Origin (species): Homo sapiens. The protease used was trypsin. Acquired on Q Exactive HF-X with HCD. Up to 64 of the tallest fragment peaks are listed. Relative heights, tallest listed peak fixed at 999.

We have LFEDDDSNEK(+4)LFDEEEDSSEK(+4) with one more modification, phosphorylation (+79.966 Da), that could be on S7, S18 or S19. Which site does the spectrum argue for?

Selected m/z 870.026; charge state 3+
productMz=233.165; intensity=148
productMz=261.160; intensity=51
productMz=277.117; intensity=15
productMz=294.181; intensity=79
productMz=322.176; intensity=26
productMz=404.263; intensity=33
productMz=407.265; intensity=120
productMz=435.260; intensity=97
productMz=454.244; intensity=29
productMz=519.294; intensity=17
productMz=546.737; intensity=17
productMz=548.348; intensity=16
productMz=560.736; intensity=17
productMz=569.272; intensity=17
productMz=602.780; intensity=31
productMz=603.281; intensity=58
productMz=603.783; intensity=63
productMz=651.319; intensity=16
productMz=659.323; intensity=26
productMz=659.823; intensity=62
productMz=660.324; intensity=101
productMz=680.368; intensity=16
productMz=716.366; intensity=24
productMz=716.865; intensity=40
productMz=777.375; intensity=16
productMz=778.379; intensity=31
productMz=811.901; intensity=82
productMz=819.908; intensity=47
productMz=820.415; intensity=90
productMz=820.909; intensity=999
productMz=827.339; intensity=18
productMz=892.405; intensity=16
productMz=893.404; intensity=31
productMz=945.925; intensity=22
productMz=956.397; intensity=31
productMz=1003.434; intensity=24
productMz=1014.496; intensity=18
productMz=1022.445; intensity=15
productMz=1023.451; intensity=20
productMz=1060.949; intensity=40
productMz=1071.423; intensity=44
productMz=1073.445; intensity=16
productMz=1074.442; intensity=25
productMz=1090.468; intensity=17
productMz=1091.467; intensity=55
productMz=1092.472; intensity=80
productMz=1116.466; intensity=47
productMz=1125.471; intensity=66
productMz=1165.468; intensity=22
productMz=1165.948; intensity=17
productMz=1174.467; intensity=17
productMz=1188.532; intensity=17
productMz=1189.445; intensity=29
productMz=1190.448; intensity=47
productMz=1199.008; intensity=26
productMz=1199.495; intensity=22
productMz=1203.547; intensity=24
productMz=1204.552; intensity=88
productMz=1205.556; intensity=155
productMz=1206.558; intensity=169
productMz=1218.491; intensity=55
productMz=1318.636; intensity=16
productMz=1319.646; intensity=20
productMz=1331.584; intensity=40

Supporting ion data: y9 at 1071.423, y10 at 1218.491 and y11 at 1331.584. Fit: S7, not S18. Putting the modification on S7 matches y9 at 1071.423, y10 at 1218.491 and y11 at 1331.584; putting it on S19 does not. The site is S7, and the peptide is written LFEDDDS(ph)NEK(+4)LFDEEEDSSEK(+4).

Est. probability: 99%
Matched peaks:
y4	454.244
y5 +D	569.272
y8 +EEE	956.397
y9 +D	1071.423
y10 +F	1218.491
y11 +L	1331.584
y19++	1174.467
b2 +LF	261.160
y16-H3PO4++	945.925
y17-H3PO4++	1003.434
y18-H3PO4++	1060.949
y19-H3PO4++	1125.471
y19-H2O++	1165.468
y19-NH3++	1165.948
y20-H3PO4++	1199.008
a2	233.165